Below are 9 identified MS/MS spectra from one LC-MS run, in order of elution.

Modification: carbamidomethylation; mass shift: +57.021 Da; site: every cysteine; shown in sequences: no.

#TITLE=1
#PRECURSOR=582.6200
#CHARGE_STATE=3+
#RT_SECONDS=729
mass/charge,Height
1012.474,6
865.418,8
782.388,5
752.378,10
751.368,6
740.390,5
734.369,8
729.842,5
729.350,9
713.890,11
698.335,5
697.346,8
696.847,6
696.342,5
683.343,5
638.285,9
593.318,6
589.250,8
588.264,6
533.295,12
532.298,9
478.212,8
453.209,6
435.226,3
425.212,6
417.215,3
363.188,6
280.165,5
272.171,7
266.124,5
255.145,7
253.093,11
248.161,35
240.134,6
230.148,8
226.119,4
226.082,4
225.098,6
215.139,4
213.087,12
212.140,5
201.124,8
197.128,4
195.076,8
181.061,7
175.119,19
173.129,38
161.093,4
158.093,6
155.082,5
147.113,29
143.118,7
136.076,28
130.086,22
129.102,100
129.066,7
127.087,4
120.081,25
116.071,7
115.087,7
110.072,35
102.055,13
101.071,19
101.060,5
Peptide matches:
- SLDHQGINFKQN[+0.9840]DTK - 95%
Species: Homo sapiens
Observed mass: 1744.838 Da
Fragment assignments: 129.102 (y1-H2O), 173.129 (a2), 248.161 (y2), 110.072 (imm(H)), 147.113 (y1), 120.081 (imm(F)), 130.086 (y1-NH3), 101.071 (imm(Q)), 253.093 (internal DH), 638.285 (b6), 230.148 (y2-H2O), 865.418 (b8), 478.212 (y4), 734.369 (y6), 201.124 (b2), 589.250 (y5-NH3), 116.071 (y2-NH3²⁺), 363.188 (y3), 453.209 (b4), 588.264 (y5-H2O), 425.212 (a4), 225.098 (internal DH-CO), 751.368 (b7), 266.124 (internal HQ)

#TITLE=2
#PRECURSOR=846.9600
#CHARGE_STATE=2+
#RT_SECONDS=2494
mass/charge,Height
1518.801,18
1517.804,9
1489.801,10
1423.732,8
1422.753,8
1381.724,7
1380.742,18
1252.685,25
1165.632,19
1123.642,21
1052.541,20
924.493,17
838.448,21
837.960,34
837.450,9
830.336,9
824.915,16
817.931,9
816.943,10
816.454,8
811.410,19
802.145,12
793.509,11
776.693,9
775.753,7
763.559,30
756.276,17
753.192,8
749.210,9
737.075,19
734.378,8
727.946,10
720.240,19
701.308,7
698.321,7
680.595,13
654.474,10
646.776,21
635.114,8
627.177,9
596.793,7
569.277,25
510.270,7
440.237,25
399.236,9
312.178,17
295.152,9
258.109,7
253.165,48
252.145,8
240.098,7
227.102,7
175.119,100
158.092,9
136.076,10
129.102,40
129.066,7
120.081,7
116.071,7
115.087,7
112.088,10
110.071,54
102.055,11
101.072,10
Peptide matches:
- LREQLQLLEEQHR isolated at M+1 - 90%
Species: Homo sapiens
Observed mass: 1691.905 Da (M+1 peak)
Fragment assignments: 175.119 (y1), 110.071 (imm(H)), 253.165 (b2-NH3), 837.960 (prec-NH3²⁺), 1252.685 (b10), 440.237 (y3), 569.277 (y4), 1123.642 (b9), 1052.541 (y8), 811.410 (y6), 1165.632 (y9), 1380.742 (b11), 1518.801 (b12 13C), 312.178 (y2), 924.493 (y7), 102.055 (imm(E)), 112.088 (imm(R-NH3)), 101.072 (imm(Q)), 295.152 (y2-NH3), 399.236 (b3), 158.092 (y1-NH3), 837.450 (prec-H2O²⁺), 1517.804 (b12), 1422.753 (y11), 240.098 (internal EQ-H2O), 258.109 (internal EQ), 510.270 (b4-NH3), 698.321 (y5)

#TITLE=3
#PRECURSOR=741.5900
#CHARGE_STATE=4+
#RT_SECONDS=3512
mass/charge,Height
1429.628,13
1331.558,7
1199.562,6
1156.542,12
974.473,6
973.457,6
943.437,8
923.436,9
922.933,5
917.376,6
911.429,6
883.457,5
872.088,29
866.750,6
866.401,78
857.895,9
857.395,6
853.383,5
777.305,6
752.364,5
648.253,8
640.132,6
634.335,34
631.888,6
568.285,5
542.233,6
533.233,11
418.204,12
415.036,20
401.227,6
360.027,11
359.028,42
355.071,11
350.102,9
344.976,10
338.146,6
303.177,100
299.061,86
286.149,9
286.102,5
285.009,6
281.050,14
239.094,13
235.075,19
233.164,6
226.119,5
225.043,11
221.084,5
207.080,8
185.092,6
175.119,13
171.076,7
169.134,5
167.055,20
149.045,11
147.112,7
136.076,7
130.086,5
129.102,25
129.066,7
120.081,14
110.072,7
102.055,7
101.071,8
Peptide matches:
- M[+15.9949]SDPERGQTTLPFRPVTQEEDDDQR - 99%
Species: Homo sapiens
Observed mass: 2962.331 Da
Fragment assignments: 303.177 (y2), 866.401 (y14²⁺), 872.088 (y22³⁺), 235.075 (b2), 120.081 (imm(F)), 175.119 (y1), 418.204 (y3), 533.233 (y4), 350.102 (b3), 857.895 (y14-NH3²⁺), 923.436 (y15²⁺ 13C), 286.149 (y2-NH3), 207.080 (a2), 648.253 (y5), 101.071 (imm(Q)), 102.055 (imm(E)), 1331.558 (y11), 171.076 (b2-CH4SO), 401.227 (internal PFR), 973.457 (y16²⁺), 857.395 (y14-H2O²⁺), 917.376 (b8), 777.305 (y6), 568.285 (internal PERGQ), 922.933 (y15²⁺), 853.383 (b8-CH4SO), 286.102 (b3-CH4SO)

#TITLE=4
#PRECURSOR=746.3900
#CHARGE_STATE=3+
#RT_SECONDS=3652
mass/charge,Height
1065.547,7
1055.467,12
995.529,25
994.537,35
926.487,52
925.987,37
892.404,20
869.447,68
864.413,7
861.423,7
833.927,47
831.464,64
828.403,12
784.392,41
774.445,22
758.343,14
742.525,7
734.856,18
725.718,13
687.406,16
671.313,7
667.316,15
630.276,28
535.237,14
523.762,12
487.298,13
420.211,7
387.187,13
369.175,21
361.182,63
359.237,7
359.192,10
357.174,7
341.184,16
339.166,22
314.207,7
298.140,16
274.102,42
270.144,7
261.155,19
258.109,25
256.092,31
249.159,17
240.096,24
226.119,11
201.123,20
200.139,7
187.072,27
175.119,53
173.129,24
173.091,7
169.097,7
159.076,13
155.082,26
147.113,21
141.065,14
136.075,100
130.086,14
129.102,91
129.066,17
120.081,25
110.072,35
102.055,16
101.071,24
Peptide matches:
- ADSLLAVVKREPAEQPGDGER - 99%
Observed mass: 2236.148 Da
Fragment assignments: 869.447 (y16²⁺), 361.182 (y3), 175.119 (y1), 926.487 (y17²⁺ 13C), 833.927 (y15²⁺), 274.102 (b3), 784.392 (y14²⁺), 925.987 (y17²⁺), 256.092 (b3-H2O), 630.276 (y6), 187.072 (b2), 258.109 (y5-H2O²⁺), 101.071 (imm(Q)), 369.175 (b4-H2O), 734.856 (y13²⁺), 298.140 (internal EPA), 102.055 (imm(E)), 758.343 (y7), 387.187 (b4), 159.076 (a2), 1055.467 (y10), 359.192 (a4), 314.207 (internal SLL)

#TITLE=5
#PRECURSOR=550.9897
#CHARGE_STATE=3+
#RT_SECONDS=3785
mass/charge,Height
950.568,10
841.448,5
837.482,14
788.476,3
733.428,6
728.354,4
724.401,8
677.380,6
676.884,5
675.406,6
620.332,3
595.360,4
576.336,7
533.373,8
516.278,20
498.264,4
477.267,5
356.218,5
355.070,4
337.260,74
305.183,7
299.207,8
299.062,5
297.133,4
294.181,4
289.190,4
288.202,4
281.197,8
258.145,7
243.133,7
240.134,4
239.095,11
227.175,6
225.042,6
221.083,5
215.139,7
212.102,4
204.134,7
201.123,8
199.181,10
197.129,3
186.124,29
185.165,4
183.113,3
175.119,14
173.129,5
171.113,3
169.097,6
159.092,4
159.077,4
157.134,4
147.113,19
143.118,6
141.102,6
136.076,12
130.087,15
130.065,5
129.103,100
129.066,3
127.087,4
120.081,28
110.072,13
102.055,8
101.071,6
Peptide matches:
- GKILELLRPDPNTGK - 99%
Species: Homo sapiens
Observed mass: 1649.947 Da
Fragment assignments: 129.103 (y1-H2O), 186.124 (b2), 516.278 (y5), 147.113 (y1), 130.087 (y1-NH3), 299.207 (b3), 102.055 (imm(E)), 281.197 (b3-H2O), 305.183 (y3), 204.134 (y2), 169.097 (b2-NH3), 141.102 (b3-H2O²⁺), 677.380 (y12²⁺ 13C), 733.428 (y13²⁺), 676.884 (y12²⁺), 356.218 (internal ILE), 728.354 (y7), 498.264 (y5-H2O), 788.476 (y14-H2O²⁺), 620.332 (y11²⁺)

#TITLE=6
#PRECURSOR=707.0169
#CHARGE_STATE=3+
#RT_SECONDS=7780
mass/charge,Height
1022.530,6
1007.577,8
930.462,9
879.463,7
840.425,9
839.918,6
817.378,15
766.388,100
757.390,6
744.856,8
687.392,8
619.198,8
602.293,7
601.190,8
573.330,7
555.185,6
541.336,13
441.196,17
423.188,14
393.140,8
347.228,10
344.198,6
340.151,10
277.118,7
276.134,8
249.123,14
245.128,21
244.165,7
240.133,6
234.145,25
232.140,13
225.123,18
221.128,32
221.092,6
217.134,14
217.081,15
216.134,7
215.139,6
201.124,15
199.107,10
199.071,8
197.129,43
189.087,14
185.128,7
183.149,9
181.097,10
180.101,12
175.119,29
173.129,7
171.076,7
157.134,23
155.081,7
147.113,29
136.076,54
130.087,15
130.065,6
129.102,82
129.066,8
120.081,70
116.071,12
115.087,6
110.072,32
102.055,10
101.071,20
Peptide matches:
- [-17.0265]-QLDTFEEEHGKYQALLSK - 90%
Species: Homo sapiens
Observed mass: 2118.029 Da
Fragment assignments: 766.388 (y13²⁺), 129.102 (y1-H2O), 120.081 (imm(F)), 136.076 (imm(Y)), 197.129 (a2), 221.128 (internal TF-CO), 110.072 (imm(H)), 147.113 (y1), 234.145 (y2), 157.134 (internal AL-CO), 101.071 (imm(Q)), 225.123 (b2), 441.196 (b4), 130.087 (y1-NH3), 201.124 (internal LS), 217.081 (internal DT), 249.123 (internal TF), 189.087 (internal DT-CO), 423.188 (b4-H2O), 347.228 (y3), 102.055 (imm(E)), 340.151 (b3), 840.425 (y14²⁺ 13C), 1007.577 (y9), 199.071 (internal DT-H2O), 216.134 (y2-H2O), 185.128 (internal AL), 173.129 (internal LS-CO), 277.118 (internal FE), 757.390 (y13-H2O²⁺), 839.918 (y14²⁺)

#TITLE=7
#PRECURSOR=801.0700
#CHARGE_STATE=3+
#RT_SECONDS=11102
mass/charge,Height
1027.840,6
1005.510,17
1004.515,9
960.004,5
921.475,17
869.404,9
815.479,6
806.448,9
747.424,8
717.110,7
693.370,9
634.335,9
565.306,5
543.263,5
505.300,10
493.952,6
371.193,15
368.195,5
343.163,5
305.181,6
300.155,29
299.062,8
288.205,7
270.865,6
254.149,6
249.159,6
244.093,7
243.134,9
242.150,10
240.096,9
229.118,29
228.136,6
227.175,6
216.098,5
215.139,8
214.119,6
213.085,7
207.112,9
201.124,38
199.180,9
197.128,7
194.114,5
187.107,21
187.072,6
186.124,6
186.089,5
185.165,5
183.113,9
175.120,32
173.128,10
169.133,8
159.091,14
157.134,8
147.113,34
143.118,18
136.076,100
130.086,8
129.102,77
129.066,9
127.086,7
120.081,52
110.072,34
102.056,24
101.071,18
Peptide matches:
- VEAIQSGSNYAYLEQLESLSAK isolated at M+1 - 85%
Species: Homo sapiens
Observed mass: 2400.188 Da (M+1 peak)
Fragment assignments: 136.076 (imm(Y)), 129.102 (y1-H2O), 201.124 (a2), 147.113 (y1), 300.155 (b3), 229.118 (b2), 102.056 (imm(E)), 101.071 (imm(Q)), 1005.510 (y9 13C), 371.193 (internal LEQ), 505.300 (y5), 1004.515 (y9), 634.335 (y6), 869.404 (b9-NH3), 130.086 (y1-NH3), 747.424 (y7), 305.181 (y3)

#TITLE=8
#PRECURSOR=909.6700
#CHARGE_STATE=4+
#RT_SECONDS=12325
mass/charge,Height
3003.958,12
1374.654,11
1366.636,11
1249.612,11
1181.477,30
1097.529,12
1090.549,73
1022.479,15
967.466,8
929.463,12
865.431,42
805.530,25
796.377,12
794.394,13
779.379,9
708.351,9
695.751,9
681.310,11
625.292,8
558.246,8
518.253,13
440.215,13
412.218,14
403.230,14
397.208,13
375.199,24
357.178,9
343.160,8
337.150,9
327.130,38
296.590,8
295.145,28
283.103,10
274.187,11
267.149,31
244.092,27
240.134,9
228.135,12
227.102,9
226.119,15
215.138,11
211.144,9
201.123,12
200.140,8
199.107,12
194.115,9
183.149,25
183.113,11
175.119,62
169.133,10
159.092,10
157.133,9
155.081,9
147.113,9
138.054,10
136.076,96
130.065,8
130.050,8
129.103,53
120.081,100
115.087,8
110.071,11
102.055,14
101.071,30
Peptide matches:
- FFLYGDHDGEVYATGGEVQIAM[+15.9949]EPQALYDEVR - 90%
Species: Homo sapiens
Observed mass: 3634.651 Da
Fragment assignments: 120.081 (imm(F)), 136.076 (imm(Y)), 1090.549 (y9), 175.119 (y1), 865.431 (y7), 267.149 (a2), 1181.477 (b10), 101.071 (imm(Q)), 295.145 (b2), 244.092 (internal GGE), 226.119 (internal PQ), 1022.479 (y28³⁺), 102.055 (imm(E)), 403.230 (y3), 518.253 (y4), 794.394 (y6), 228.135 (internal VQ), 199.107 (internal EP-CO), 110.071 (imm(H)), 681.310 (y5), 274.187 (y2), 1366.636 (y11), 227.102 (internal EP), 357.178 (internal EVQ), 343.160 (internal GGEV), 200.140 (internal VQ-CO)

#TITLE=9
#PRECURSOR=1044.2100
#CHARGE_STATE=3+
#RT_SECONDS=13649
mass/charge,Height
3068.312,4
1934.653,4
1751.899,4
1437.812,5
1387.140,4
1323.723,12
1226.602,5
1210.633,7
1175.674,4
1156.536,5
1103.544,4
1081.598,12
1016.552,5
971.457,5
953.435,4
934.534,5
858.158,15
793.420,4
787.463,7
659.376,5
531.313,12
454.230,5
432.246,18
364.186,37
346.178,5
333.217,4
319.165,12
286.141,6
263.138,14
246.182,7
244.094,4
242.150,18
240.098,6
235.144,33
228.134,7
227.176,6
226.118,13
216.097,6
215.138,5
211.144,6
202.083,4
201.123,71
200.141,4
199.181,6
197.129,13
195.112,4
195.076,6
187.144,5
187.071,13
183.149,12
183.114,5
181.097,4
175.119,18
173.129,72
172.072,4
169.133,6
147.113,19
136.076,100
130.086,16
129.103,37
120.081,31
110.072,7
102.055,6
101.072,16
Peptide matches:
- TVYVGNLNSQTTTADQLLEFFKQVGEVK isolated at M+1 - 90%
Species: Homo sapiens
Observed mass: 3129.608 Da (M+1 peak)
Fragment assignments: 136.076 (imm(Y)), 173.129 (a2), 201.123 (b2), 129.103 (y1-H2O), 364.186 (b3), 235.144 (internal VY-CO), 120.081 (imm(F)), 147.113 (y1), 242.150 (internal QL), 432.246 (y4), 130.086 (y1-NH3), 101.072 (imm(Q)), 263.138 (internal VY), 187.071 (internal AD), 531.313 (y5), 1323.723 (y11), 1081.598 (y9), 246.182 (y2), 1210.633 (y10), 787.463 (y7), 228.134 (internal NL), 102.055 (imm(E)), 227.176 (internal LL), 286.141 (internal VGE), 216.097 (internal SQ), 199.181 (internal LL-CO), 934.534 (y8), 659.376 (y6), 346.178 (b3-H2O), 183.114 (b2-H2O), 172.072 (internal GN), 200.141 (internal NL-CO), 202.083 (internal NS), 244.094 (internal DQ)

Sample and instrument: Sampled organism(s): Homo sapiens. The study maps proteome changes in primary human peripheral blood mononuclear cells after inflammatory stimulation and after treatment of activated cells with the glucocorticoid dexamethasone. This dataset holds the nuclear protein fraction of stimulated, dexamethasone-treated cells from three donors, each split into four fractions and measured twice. For digestion, trypsin was used. Dissociation method: HCD.